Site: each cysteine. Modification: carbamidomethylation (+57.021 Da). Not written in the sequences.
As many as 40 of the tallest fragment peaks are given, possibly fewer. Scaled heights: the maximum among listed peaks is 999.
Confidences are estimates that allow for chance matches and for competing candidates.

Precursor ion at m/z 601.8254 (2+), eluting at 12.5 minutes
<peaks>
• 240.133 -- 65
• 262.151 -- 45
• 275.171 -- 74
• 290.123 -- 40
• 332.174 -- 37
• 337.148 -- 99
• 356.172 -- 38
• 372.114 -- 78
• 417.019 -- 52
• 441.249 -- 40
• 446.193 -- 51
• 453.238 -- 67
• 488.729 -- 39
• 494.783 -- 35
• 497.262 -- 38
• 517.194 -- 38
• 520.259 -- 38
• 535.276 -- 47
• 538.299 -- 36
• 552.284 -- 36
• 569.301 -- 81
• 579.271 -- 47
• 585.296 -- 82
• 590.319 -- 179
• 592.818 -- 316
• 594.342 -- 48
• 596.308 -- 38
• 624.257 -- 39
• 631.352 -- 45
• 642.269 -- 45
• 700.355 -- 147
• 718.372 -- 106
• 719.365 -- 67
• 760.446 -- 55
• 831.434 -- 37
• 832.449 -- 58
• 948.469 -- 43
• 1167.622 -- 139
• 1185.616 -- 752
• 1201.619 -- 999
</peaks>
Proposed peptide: QKDLQSDLQK
Confidence: 0.90
Alternatives: none
PTMs: none | Chemical formula: C50H87N15O19 | Theoretical neutral mass: 1201.6303 Da | Precursor error: +5.0 ppm | Share of listed intensity explained: 22% | Bond coverage: 4 of 9 | Taxon: Brucella abortus | Residues whose order the peaks leave open: Q1-L4, D7-L8, Q9-K10
Labelled peaks: 592.818 -> p-H2O²⁺, 590.319 -> y5, 700.355 -> b6, 718.372 -> y6, 275.171 -> y2, 240.133 -> b2-NH3, 596.308 -> b5-NH3, 520.259 -> b9-NH3²⁺

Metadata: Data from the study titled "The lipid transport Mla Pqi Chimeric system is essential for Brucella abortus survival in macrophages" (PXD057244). organism=Brucella abortus. The sample: material: cell lysate; extract: Strep-tag affinity pull-down of MpcA (MagStrep XT beads). Digest: trypsin. Data were collected on timsTOF Pro.